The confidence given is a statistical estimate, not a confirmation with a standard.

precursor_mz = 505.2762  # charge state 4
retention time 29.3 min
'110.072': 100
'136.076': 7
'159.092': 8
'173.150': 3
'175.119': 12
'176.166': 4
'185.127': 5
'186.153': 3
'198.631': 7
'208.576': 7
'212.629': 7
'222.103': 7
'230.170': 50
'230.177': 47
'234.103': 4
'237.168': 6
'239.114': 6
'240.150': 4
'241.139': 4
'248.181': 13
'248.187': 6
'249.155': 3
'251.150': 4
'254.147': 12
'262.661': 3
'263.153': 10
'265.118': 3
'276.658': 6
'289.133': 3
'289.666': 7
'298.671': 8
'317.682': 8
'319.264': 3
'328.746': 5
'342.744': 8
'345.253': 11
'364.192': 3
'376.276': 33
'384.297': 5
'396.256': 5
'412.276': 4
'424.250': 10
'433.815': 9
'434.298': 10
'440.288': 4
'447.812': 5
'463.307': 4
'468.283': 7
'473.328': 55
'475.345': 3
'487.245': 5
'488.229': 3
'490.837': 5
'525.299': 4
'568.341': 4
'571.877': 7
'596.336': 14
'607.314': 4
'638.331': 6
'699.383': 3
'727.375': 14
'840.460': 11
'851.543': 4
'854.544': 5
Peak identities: y1 (376.28), y2 (473.33), y2++ (237.17), b2 (424.25), b2++ (212.63), b3 (525.30), b3++ (263.15), b4 (596.34), b4++ (298.67), b5 (727.38), b5++ (364.19), b6 (840.46), b3-H2O++ (254.15), b4-H2O++ (289.67), a2 (396.26), a4 (568.34), a5 (699.38), int HT (239.11), int LH (251.15), imm. H (110.07), imm. W (159.09), tag ion (230.17)
Likeliest peptide: [TMT6plex]-GHTAMLHTGSWHPK[TMT6plex] - near certain, 99%
Theoretical neutral mass: 2017.0722 Da; Bonds covered: 7 of 13; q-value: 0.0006; Observed mass: 2017.076 Da

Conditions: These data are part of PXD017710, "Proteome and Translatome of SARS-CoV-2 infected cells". Taxonomy: Homo sapiens. Recorded for this sample: run type: fraction series; material: cells; fraction: 8. Peptides were produced with trypsin as the protease. Data were collected with HCD fragmentation on Q Exactive HF.